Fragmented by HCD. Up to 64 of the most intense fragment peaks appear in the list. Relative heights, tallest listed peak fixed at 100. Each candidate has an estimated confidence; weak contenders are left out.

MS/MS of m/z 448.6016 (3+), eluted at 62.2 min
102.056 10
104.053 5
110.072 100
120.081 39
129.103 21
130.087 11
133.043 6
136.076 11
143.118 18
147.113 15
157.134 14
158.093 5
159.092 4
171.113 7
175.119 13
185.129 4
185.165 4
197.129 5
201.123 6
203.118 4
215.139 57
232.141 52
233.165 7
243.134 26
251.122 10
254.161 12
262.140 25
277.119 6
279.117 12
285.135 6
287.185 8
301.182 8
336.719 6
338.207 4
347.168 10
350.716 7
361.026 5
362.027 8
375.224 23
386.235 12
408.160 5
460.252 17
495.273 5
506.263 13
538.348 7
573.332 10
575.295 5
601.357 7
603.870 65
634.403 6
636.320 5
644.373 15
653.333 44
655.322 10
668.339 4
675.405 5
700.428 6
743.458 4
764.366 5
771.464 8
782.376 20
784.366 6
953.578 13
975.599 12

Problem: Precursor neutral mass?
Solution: The expression (m/z − 1.00728) × 3 evaluates to 1342.783 Da.

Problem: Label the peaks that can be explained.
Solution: immonium H = 110.072; y1-NH3 = 158.093; y1 = 175.119; y2 = 232.141; b5++ = 301.182; y3 = 347.168; b6++ = 350.716; b7++ = 386.235; y4 = 460.252; y5 = 573.332; b5 = 601.357; y11++ = 603.870; internal-PRPLVA = 634.403; y6 = 644.373; b6 = 700.428; b7 = 771.464; y9 = 953.578

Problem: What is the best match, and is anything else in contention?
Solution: HPRPLVALLDGR, probability 0.99

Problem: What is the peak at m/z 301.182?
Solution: The peak at m/z 301.182 comes from b5++, that is, the first 5 residues (HPRPL), charge 2+.

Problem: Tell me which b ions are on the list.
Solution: b5, b6 and b7.

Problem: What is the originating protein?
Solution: C-terminal-binding protein 1 (CTBP1, Q13363), residues 25 to 36; number of other genes with the same peptide: 1.